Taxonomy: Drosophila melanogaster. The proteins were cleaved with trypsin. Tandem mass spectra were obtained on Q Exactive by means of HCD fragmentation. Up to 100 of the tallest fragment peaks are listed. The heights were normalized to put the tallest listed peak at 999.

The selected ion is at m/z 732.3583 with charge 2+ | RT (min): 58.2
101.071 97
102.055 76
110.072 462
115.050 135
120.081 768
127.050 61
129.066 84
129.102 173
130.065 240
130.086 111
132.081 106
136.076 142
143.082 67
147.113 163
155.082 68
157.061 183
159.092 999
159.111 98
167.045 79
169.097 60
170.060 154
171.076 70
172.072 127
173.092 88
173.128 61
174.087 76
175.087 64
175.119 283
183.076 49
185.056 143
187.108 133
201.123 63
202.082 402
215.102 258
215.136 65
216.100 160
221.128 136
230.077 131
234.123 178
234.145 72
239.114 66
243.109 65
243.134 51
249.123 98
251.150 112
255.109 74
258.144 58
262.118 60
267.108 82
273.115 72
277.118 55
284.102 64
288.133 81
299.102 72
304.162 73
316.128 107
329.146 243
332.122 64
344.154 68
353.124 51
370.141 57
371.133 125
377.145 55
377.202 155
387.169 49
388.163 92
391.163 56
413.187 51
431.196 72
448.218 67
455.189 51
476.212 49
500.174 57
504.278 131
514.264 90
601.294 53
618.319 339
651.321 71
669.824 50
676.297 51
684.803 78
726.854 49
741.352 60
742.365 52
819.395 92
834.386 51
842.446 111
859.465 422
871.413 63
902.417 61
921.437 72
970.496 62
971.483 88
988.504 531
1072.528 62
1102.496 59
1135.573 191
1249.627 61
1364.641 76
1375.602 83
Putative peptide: VDNFEQLNSLER
Est. probability: 99%
Chemical formula: C62H98N18O23 | Monoisotopic mass: 1462.7052 Da | Matched intensity: 33% | Protein: peptidyl-tRNA hydrolase (Dmel\CG17327, Q9VG06) | Residues: 80-91 | Neutral mass: 1462.702 Da | Order not fixed by the main ion series: Q6-L7, S9-L10
Peak identities: Q immonium (101.071); E immonium (102.055); F immonium (120.081); y1+ (175.119); a2+ (187.108); b2+ (215.102); y2+ (304.162); b3+ (329.146); int(DNF) (377.145); int(NFE) (391.163); a4+ (448.218); b4+ (476.212); y4+ (504.278); y5-NH3+ (601.294); y5+ (618.319); y7+ (859.465); y8-H2O+ (970.496); y8-NH3+ (971.483); y8+ (988.504); y9+ (1135.573); y10+ (1249.627); y11+ (1364.641)